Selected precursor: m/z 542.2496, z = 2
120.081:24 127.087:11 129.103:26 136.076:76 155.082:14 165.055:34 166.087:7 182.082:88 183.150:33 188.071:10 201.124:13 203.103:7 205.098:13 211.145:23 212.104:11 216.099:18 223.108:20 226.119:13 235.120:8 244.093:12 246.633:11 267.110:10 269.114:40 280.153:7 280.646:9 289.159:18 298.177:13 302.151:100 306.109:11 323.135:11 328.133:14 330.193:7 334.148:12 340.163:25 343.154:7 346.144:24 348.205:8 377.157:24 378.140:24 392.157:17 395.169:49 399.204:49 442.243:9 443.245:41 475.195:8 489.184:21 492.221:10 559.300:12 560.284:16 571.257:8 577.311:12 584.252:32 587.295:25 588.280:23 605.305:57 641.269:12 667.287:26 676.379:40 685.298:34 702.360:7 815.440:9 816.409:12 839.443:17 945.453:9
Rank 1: NPQPM[Oxidation]TPPW - 99%
Modified residues: oxidation on M5 | Formula: C49H70N12O14S | Monoisotopic mass: 1082.4855 Da | Mass error: -0.8 ppm | Source protein: PAT complex subunit Asterix (WDR83OS, Q9Y284) | Taxon: Homo sapiens | Order not shown by the fragments: N1-P2, P4-M5
Marked peaks:
* 205.10 = y1
* 212.10 = b2
* 302.15 = y2
* 323.14 = b3-NH3
* 328.13 = internal PM[Oxidation]T-H2O
* 340.16 = b3
* 346.14 = internal PM[Oxidation]T
* 399.20 = y3
* 571.26 = internal PQPM[Oxidation]T
* 584.25 = b5
* 667.29 = b6-H2O
* 685.30 = b6
Probable second peptide in the scan: QEHPIPLSY, charge 2, m/z 542.28; its peaks: y1 182.08, y2 269.11, b3 395.17, b4 492.22, b5 605.31, b6 702.36, b7 815.44

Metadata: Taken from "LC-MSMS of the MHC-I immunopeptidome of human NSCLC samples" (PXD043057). Source organism: Homo sapiens. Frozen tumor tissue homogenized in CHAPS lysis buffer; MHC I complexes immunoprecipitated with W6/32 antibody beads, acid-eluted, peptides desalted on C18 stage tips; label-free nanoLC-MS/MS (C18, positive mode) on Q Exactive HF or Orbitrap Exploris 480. The sample: material: lung tumor tissue; clinical group: non-small cell lung carcinoma; extract: MHC class I immunoprecipitation (W6/32), eluted peptides. The peptides were measured without protease digestion.